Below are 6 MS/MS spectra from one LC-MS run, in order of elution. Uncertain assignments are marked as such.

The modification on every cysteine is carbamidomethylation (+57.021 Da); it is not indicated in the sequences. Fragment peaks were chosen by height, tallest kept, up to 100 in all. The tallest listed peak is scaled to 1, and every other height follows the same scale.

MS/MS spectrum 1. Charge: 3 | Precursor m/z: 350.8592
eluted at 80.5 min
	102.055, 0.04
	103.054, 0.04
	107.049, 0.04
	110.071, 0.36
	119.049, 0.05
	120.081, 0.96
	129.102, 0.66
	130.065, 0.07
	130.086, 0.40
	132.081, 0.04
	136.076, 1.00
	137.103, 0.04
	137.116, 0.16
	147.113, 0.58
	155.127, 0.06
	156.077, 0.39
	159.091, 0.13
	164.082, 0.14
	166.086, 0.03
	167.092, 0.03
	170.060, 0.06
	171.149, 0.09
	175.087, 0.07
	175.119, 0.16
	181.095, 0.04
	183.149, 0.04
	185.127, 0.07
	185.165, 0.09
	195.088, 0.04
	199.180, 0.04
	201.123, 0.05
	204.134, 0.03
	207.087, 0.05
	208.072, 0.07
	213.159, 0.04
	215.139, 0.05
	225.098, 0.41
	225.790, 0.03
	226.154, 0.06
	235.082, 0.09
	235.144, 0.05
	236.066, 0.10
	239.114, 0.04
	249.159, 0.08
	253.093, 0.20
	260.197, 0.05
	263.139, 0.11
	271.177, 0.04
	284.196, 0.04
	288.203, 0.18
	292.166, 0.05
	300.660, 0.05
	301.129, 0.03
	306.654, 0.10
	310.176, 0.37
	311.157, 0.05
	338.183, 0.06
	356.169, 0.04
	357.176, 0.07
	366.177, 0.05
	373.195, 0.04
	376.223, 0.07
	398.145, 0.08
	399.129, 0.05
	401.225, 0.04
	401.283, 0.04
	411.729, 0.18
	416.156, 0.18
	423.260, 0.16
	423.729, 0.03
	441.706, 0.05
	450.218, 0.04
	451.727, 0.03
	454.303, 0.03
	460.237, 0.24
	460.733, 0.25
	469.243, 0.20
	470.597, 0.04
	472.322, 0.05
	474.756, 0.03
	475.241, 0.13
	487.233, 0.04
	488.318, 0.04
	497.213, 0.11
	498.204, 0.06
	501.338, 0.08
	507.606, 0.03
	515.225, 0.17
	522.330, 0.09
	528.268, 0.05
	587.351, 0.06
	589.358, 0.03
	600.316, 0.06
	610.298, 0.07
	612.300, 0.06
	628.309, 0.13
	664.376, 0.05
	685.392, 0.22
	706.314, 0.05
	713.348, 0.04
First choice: LN[+0.9840]HYVLYK (confidence 0.99)
Cleavages seen: 7 of 7 | Residues the ladder does not order: none
Annotation: 147.11 = y1, 310.18 = y2, 423.26 = y3, 522.33 = y4, 685.39 = y5, 411.73 = y6^2, 469.24 = y7^2, 366.18 = b3, 628.31 = b5, 129.10 = y1-H2O, 130.09 = y1-NH3, 292.17 = y2-H2O, 460.73 = y7-NH3^2, 610.30 = b5-H2O, 201.12 = a2, 338.18 = a3, 600.32 = a5, 376.22 = internal-YVL, 416.16 = internal-N[+0.9840]HY, 515.23 = internal-N[+0.9840]HYV, 110.07 = H immonium, 136.08 = Y immonium

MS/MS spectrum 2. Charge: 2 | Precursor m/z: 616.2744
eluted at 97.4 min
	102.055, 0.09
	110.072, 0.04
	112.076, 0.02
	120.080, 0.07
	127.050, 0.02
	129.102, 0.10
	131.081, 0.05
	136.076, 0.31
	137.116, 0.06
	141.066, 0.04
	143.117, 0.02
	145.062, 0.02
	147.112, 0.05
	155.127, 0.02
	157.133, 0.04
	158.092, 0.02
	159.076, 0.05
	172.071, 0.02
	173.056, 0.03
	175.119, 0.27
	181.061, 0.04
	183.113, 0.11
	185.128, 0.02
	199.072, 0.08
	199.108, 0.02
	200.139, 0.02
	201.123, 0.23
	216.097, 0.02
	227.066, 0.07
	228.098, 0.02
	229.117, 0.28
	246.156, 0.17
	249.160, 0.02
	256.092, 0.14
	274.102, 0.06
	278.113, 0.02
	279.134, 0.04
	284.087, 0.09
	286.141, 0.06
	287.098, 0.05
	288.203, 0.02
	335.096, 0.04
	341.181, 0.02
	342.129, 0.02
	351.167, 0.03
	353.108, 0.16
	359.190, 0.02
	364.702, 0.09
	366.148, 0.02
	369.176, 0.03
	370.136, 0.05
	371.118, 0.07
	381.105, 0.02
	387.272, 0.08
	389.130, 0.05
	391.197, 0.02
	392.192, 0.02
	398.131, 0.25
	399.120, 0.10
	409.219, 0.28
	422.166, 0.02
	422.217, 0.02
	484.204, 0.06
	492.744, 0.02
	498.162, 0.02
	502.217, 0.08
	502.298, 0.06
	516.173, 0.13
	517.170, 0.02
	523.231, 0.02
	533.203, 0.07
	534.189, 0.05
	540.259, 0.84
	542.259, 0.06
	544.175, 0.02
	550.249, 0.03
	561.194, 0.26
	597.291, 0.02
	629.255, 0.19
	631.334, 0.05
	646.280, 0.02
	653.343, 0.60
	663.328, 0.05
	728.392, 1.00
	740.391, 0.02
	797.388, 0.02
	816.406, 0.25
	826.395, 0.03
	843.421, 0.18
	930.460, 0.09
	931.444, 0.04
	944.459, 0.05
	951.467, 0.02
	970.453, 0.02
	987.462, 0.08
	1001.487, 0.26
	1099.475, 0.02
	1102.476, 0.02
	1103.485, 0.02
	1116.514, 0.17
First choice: EN[+0.9840]GNYIMYAR (confidence 0.99)
Cleavages seen: 7 of 9 | Residues the ladder does not order: E1-N2, G3-N4
Annotation: 175.12 = y1, 246.16 = y2, 409.22 = y3, 540.26 = y4, 653.34 = y5, 816.41 = y6, 987.46 = y8, 158.09 = y1-NH3, 392.19 = y3-NH3, 523.23 = y4-NH3, 227.07 = b2-H2O, 284.09 = b3-H2O, 398.13 = b4-H2O, 561.19 = b5-H2O, 102.06 = a1, 274.10 = a3, 145.06 = internal-N[+0.9840]G-CO, 172.07 = internal-GN, 173.06 = internal-N[+0.9840]G, 278.11 = internal-NY, 287.10 = internal-N[+0.9840]GN, 366.15 = internal-MYA, 391.20 = internal-NYI, 136.08 = Y immonium

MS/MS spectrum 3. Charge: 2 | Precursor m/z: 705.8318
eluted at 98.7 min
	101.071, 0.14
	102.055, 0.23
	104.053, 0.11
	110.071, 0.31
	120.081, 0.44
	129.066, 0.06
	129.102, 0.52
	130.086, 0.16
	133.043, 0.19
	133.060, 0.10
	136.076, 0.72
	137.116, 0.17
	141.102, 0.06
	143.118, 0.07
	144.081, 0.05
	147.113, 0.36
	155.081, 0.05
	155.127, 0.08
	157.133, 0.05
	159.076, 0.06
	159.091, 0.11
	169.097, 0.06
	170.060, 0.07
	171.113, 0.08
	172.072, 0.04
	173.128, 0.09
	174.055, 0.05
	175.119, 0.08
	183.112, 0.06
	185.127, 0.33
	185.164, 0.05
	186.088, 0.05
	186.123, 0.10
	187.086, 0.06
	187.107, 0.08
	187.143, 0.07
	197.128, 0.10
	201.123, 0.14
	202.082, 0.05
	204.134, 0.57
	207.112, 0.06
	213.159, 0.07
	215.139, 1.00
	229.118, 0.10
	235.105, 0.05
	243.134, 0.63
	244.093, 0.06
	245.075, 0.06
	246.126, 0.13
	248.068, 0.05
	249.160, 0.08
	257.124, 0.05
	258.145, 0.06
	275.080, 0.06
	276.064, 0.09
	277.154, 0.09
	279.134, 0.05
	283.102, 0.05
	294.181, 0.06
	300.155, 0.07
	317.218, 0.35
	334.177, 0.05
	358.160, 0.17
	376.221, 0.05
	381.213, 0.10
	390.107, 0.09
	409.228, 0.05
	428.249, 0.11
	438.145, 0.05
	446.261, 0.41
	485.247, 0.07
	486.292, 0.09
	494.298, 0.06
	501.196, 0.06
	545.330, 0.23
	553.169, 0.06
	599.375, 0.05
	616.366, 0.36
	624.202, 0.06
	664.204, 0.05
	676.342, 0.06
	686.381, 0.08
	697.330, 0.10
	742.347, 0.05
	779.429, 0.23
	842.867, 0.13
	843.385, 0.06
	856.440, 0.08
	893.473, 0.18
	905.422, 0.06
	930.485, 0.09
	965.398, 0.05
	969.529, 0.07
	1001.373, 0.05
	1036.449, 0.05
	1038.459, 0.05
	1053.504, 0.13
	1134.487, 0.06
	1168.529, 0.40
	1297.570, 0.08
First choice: LEN[+0.9840]CNYAVELGK (confidence 0.50) / IEN[+0.9840]CNYAVELGK (confidence 0.50)
The sequence fits with Ile and with Leu.
Annotation for the first candidate: 147.11 = y1, 204.13 = y2, 317.22 = y3, 446.26 = y4, 545.33 = y5, 616.37 = y6, 779.43 = y7, 893.47 = y8, 1053.50 = y9, 1168.53 = y10, 1297.57 = y11, 243.13 = b2, 358.16 = b3, 965.40 = b8, 129.10 = y1-H2O, 130.09 = y1-NH3, 186.12 = y2-H2O, 187.11 = y2-NH3, 428.25 = y4-H2O, 381.21 = y7-H2O^2, 215.14 = a2, 143.12 = internal-AV-CO, 171.11 = internal-AV, 201.12 = internal-VE-CO, 229.12 = internal-VE, 245.08 = internal-EN[+0.9840], 248.07 = internal-N[+0.9840]C-CO, 275.08 = internal-CN, 276.06 = internal-N[+0.9840]C, 300.16 = internal-AVE, 334.18 = internal-YAV, 390.11 = internal-N[+0.9840]CN, 438.15 = internal-CNY, 553.17 = internal-N[+0.9840]CNY, 102.06 = E immonium, 133.04 = C(cam) immonium, 136.08 = Y immonium

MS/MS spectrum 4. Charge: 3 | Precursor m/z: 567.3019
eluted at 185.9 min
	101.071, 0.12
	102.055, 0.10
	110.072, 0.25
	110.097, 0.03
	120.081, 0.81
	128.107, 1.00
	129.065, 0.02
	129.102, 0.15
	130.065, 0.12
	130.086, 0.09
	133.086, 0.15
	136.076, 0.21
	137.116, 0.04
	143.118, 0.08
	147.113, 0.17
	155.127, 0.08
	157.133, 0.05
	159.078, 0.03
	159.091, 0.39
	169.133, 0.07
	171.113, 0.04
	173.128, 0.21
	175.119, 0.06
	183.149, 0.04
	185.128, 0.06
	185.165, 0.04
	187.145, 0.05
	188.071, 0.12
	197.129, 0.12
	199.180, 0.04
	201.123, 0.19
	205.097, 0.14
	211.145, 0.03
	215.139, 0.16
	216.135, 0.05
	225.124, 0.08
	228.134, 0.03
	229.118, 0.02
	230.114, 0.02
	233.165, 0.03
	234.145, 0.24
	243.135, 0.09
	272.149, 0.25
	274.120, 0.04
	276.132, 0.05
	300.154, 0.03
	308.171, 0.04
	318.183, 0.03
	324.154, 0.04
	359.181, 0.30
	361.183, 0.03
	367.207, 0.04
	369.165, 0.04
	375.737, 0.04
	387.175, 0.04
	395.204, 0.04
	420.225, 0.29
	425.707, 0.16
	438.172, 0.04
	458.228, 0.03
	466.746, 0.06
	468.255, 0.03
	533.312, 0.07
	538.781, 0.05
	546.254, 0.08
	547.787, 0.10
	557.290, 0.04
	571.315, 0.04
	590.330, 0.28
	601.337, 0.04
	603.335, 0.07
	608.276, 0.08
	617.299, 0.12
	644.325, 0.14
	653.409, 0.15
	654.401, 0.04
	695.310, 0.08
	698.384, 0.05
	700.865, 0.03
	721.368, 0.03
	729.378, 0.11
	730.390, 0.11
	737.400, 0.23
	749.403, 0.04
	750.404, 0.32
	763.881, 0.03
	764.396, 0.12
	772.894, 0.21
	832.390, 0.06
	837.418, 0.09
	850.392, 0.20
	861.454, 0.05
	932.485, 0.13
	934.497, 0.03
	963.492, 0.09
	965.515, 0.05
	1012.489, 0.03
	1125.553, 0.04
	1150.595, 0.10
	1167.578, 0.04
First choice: [+42.0106]-LSGLHGQDLFGIWSK (confidence 0.99)
Cleavages seen: 13 of 14 | Residues the ladder does not order: G6-Q7
Annotation: 147.11 = y1, 234.15 = y2, 420.23 = y3, 533.31 = y4, 590.33 = y5, 737.40 = y6, 965.52 = y8, 1150.60 = y10, 644.33 = y11^2, 700.87 = y12^2, 729.38 = y13^2, 772.89 = y14^2, 243.14 = b2, 300.15 = b3, 850.39 = b8, 425.71 = b8^2, 963.49 = b9, 1167.58 = b11, 129.10 = y1-H2O, 130.09 = y1-NH3, 216.14 = y2-H2O, 538.78 = y9-NH3^2, 763.88 = y14-H2O^2, 764.40 = y14-NH3^2, 225.12 = b2-H2O, 359.18 = b7-H2O^2, 832.39 = b8-H2O, 128.11 = a1, 215.14 = a2, 143.12 = internal-GL-CO, 171.11 = internal-GL, 201.12 = internal-DL-CO, 205.10 = internal-FG, 229.12 = internal-DL, 274.12 = internal-WS, 308.17 = internal-GLH, 318.18 = internal-LFG, 395.20 = internal-SGLH, 438.17 = internal-HGQD, 101.07 = Q immonium, 110.07 = H immonium, 120.08 = F immonium, 159.09 = W immonium

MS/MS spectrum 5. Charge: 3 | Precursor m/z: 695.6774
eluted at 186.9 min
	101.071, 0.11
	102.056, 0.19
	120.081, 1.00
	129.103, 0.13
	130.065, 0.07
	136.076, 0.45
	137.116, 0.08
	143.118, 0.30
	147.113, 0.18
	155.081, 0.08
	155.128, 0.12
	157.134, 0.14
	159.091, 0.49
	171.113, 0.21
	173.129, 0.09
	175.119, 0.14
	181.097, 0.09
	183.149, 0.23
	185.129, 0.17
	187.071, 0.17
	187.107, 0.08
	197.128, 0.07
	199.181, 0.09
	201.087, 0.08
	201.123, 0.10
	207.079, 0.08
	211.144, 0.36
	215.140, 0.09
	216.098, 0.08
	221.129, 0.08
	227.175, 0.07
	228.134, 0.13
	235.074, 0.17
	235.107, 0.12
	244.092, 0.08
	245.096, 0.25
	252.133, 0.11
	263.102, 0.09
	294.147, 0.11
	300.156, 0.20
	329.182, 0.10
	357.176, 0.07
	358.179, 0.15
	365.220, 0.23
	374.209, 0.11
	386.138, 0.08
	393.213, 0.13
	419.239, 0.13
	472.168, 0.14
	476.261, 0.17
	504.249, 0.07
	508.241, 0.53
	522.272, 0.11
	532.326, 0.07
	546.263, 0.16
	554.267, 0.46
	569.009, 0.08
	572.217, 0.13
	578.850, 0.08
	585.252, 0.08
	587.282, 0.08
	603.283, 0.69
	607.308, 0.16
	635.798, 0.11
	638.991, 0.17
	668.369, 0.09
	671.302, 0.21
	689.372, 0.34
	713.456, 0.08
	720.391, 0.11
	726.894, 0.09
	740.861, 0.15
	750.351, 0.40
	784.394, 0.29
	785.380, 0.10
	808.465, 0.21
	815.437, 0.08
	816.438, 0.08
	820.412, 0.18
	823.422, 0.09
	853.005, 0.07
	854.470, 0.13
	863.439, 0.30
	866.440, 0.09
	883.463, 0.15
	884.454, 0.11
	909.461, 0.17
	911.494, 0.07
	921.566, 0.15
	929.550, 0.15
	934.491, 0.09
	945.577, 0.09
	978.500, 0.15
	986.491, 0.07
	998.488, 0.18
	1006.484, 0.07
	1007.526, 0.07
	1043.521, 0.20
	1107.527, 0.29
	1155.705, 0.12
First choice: GLGEFTPLYPM[+15.9949]LFGGGQER (confidence 0.99)
Cleavages seen: 12 of 18 | Residues the ladder does not order: G1-L2, P7-L8, P10-M11, G15-E18
Annotation: 175.12 = y1, 546.26 = y5, 603.28 = y6, 750.35 = y7, 863.44 = y8, 1107.53 = y10, 554.27 = y10^2, 635.80 = y11^2, 740.86 = y13^2, 171.11 = b2, 228.13 = b3, 357.18 = b4, 504.25 = b5, 815.44 = b8, 978.50 = b9, 1043.52 = y10-CH4SO, 587.28 = b6-H2O, 143.12 = a2, 329.18 = a4, 300.16 = internal-LGE, 358.18 = internal-PM[+15.9949]L, 374.21 = internal-PLY, 101.07 = Q immonium, 102.06 = E immonium, 120.08 = F immonium, 136.08 = Y immonium, 816.44 = b8 isotope

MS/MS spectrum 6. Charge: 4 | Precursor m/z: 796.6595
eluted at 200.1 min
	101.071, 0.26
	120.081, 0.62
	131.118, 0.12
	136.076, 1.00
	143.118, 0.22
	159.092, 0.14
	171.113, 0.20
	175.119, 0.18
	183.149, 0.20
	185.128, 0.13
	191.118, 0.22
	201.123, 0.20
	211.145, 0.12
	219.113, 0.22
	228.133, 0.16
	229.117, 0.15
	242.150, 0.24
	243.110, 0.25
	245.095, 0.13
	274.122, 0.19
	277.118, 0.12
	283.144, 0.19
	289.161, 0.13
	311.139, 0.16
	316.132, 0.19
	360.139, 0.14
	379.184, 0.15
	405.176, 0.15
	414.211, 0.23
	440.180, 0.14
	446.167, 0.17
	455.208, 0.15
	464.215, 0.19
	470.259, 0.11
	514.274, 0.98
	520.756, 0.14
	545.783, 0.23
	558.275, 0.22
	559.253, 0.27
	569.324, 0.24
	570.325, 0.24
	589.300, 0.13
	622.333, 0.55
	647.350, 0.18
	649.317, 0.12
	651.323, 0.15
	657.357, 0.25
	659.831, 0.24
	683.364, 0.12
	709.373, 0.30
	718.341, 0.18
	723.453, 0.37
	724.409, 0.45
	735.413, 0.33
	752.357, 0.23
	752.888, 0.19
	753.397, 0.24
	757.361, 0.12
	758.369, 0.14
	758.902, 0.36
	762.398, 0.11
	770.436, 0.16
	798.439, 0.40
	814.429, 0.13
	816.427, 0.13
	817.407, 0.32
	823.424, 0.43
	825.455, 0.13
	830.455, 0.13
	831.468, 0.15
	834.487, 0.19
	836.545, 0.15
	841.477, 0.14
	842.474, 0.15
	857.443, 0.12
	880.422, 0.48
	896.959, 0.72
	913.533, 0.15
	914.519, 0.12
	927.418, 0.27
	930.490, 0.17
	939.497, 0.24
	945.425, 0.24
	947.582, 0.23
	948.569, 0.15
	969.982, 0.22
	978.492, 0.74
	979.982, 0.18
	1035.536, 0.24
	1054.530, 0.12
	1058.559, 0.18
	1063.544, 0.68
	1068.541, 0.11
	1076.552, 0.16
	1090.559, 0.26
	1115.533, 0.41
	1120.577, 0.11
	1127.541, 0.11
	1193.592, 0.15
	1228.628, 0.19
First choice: ICGLDPTSTLGIYFEVVNQHNTPIPQGGR (confidence 0.99)
Cleavages seen: 19 of 28 | Residues the ladder does not order: I1-C2, G3-D5, P6-T7, S8-T9, N18-Q19, P23-I24, P25-Q26
Annotation: 175.12 = y1, 289.16 = y3, 514.27 = y5, 724.41 = y7, 825.46 = y8, 939.50 = y9, 470.26 = y9^2, 1076.55 = y10, 659.83 = y12^2, 709.37 = y13^2, 758.90 = y14^2, 823.42 = y15^2, 896.96 = y16^2, 978.49 = y17^2, 1063.54 = y19^2, 274.12 = b2, 559.25 = b5, 757.36 = b7, 945.43 = b9, 1115.53 = b11, 1228.63 = b12, 1058.56 = y10-H2O, 651.32 = y12-NH3^2, 814.43 = y15-H2O^2, 969.98 = y17-NH3^2, 1054.53 = y19-H2O^2, 927.42 = b9-H2O, 143.12 = internal-GL-CO, 171.11 = internal-GL, 183.15 = internal-PI-CO, 201.12 = internal-LD-CO, 211.15 = internal-PI, 229.12 = internal-LD, 243.11 = internal-NQ, 277.12 = internal-FE, 283.14 = internal-YF-CO, 311.14 = internal-YF, 440.18 = internal-YFE, 446.17 = internal-CGLD, 101.07 = Q immonium, 120.08 = F immonium, 136.08 = Y immonium

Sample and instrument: The biological source of the sample is Homo sapiens. Conditions of this sample: material: prostate tissue (FFPE radical prostatectomy); extract: whole cell protein extract, SAX fractionated; method: Super-SILAC spike-in reference, Q Exactive. Proteins were subjected to digestion with trypsin. For these spectra the fragmentation method was HCD.